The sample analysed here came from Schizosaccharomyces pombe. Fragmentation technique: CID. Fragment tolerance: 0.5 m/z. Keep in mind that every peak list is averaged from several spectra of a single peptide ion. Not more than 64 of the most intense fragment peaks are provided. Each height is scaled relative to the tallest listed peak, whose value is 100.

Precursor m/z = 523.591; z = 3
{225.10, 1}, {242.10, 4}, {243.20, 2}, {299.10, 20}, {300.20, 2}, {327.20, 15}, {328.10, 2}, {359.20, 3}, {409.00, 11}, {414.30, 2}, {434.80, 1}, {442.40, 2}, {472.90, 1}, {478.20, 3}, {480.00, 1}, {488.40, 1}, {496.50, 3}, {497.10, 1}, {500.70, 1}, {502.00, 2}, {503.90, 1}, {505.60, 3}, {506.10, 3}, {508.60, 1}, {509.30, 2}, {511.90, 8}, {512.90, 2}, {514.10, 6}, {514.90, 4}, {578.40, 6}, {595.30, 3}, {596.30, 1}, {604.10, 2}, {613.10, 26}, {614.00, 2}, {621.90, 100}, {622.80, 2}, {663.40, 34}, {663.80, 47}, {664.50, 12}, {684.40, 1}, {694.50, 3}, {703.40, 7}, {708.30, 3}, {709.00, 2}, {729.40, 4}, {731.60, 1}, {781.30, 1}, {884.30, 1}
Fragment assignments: 359.20 [y3], 496.50 [y4], 595.30 [y5], 621.90 [y12^2], 327.20 [b2], 613.10 [y12-18^2], 409.00 [y12-18^3], 509.30 [b4-18], 299.10 [a2], 596.30 [y5+i]
Candidate: YYSISSSSVVHPDK
Match probability: 99%
Mods: none; Molecular formula: C70H105N17O24; Calculated mass: 1567.7518 Da; Organism: Schizosaccharomyces pombe